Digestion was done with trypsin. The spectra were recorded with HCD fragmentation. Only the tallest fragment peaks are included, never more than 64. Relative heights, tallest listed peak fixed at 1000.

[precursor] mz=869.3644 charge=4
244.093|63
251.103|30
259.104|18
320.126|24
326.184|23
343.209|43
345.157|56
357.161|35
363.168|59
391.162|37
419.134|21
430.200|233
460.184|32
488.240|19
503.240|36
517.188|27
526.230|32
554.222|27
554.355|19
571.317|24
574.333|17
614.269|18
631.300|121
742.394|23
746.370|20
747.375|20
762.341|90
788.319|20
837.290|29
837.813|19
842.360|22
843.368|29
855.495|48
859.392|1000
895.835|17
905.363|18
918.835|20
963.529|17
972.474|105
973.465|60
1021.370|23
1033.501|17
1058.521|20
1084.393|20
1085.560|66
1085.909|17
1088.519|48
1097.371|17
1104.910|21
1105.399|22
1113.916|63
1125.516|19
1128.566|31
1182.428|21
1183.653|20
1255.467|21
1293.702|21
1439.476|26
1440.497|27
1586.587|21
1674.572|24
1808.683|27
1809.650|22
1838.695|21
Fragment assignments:
343.209 y3 +PAR
503.240 y4 +C[Carbamidomethyl]
631.300 y5 +Q
762.341 y6 +M
859.392 y7 +P
430.200 y7^2+
972.474 y8 +I
1085.560 y9 +L
244.093 b3 +ADG
391.162 b4 +F
554.222 b5 +Y
788.319 b7 +SF
1808.683 b16
1113.916 b20^2+
326.184 y3-17
614.269 y5-17
842.360 y7-17
895.835 b16-18^2+
1104.910 b20-18^2+
1105.399 b20-17^2+
363.168 a4
526.230 a5
251.103 internal-YS
259.104 internal-SNG
320.126 internal-DGF
357.161 internal-PMQ
419.134 internal-C[Carbamidomethyl]SNG
517.188 internal-PMQC[Carbamidomethyl]
Proposed sequence: ADGFYSFGEC[Carbamidomethyl]SDHYTAC[Carbamidomethyl]SNGYLIPMQC[Carbamidomethyl]PAR (prob. 90%)
PTMs: carbamidomethylation on C10, carbamidomethylation on C17 and carbamidomethylation on C27
Elemental formula: C149H212N40O49S4
Monoisotopic mass: 3473.4210 Da
Precursor mass error: +2.2 ppm
Neutral mass: 3473.428 Da
Residues whose order the peaks leave open: A1-G3, S6-F7, G8-A16, C17-G20, P28-R30